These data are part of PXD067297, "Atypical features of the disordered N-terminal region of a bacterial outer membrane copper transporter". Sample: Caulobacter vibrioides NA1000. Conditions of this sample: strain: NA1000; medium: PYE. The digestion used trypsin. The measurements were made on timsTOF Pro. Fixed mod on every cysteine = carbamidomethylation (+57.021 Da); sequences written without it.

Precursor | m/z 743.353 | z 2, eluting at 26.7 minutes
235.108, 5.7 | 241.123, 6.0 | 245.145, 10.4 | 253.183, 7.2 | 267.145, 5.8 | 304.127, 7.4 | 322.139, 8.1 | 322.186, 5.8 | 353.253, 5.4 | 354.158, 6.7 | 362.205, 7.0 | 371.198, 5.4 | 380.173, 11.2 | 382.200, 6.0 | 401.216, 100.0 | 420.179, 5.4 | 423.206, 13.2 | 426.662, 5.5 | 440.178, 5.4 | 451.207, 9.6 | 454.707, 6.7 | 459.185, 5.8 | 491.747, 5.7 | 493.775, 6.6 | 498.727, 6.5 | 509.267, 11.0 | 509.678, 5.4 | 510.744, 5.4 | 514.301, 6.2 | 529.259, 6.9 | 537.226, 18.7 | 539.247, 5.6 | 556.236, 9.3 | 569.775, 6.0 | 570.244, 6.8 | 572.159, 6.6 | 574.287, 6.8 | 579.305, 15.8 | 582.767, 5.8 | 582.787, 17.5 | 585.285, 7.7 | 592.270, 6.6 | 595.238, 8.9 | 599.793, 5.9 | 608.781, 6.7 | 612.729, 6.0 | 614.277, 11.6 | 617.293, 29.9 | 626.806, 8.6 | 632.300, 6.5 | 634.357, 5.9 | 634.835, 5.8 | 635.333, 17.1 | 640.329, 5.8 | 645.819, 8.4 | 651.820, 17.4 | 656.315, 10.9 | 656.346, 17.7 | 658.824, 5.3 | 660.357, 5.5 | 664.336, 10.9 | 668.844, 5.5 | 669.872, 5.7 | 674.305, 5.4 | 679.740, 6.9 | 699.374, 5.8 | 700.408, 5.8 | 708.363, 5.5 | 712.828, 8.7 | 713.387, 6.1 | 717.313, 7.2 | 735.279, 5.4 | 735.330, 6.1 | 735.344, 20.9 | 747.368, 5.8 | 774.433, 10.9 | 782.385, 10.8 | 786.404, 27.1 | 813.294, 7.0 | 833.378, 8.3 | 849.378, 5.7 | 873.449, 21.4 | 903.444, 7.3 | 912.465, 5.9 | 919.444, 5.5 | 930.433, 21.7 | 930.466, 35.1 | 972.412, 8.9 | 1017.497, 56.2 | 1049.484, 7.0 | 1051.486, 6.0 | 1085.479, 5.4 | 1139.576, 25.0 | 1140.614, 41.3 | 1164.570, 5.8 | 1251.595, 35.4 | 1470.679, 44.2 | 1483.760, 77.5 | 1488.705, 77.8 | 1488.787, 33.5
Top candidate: AYSFSGSSQGLPER
ID confidence: firm
Mods: none | Protein: Type IV secretory pathway, VirB9 channel protein (CCNA_02503, A0A0H3CCA3) | Species: Caulobacter vibrioides | Neutral mass: 1484.691 Da
Assigned peaks: 401.216: y3, 1017.497: y10, 1251.595: y12, 930.466: y9, 617.293: y12-H2O 2+, 786.404: y7, 873.449: y8, 582.787: y11 2+, 556.236: b5, 972.412: b10, 322.139: b3, 304.127: b3-H2O, 514.301: y4, 912.465: y9-H2O, 1164.570: y11, 699.374: y6, 235.108: b2, 1085.479: b11